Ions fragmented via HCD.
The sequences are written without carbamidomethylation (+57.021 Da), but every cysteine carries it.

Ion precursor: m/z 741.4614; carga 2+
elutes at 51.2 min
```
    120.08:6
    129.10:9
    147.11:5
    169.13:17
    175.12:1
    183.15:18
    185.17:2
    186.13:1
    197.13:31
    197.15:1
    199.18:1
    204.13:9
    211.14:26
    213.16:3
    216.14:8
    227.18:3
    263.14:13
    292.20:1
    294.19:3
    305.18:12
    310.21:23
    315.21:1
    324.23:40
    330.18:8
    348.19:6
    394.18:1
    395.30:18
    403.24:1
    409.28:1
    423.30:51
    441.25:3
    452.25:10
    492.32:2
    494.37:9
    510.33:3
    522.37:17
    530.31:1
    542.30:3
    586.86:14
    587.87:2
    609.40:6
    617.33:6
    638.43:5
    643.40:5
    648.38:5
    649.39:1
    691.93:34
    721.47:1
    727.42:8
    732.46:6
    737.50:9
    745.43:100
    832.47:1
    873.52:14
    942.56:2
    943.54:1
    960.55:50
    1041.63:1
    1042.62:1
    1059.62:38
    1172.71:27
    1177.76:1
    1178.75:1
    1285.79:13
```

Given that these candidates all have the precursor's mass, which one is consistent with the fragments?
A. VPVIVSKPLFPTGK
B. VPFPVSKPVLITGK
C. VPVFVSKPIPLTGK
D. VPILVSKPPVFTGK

D, peptide VPILVSKPPVFTGK. Totals of matched b and y ions: 8 for A, 8 for B, 7 for C and 21 for D.

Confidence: high, 99%
Fragment matches: y1 at 147.11, y2 at 204.13, y3 at 305.18, y4 at 452.25, y6 at 648.38, y7 at 745.43, y8 at 873.52, y9 at 960.55, y10 at 1059.62, y10^2 at 530.31, y11 at 1172.71, y11^2 at 586.86, y12 at 1285.79, y12^2 at 643.40, y13^2 at 691.93, b2 at 197.13, b3 at 310.21, b4 at 423.30, b5 at 522.37, b6 at 609.40, b7 at 737.50, y1-H2O at 129.10, y2-H2O at 186.13, y7-H2O at 727.42, b3-H2O at 292.20, a2 at 169.13, a4 at 395.30, a5 at 494.37, internal-PI-CO at 183.15, internal-LV-CO at 185.17, internal-IL-CO at 199.18, internal-PI at 211.14, internal-LV at 213.16, internal-SK at 216.14, internal-IL at 227.18, internal-VSK at 315.21, internal-PIL at 324.23, internal-VFT-H2O at 330.18, internal-VFT at 348.19, internal-PPVF at 441.25, internal-PILVS at 510.33, internal-PILVSK at 638.43, F immonium at 120.08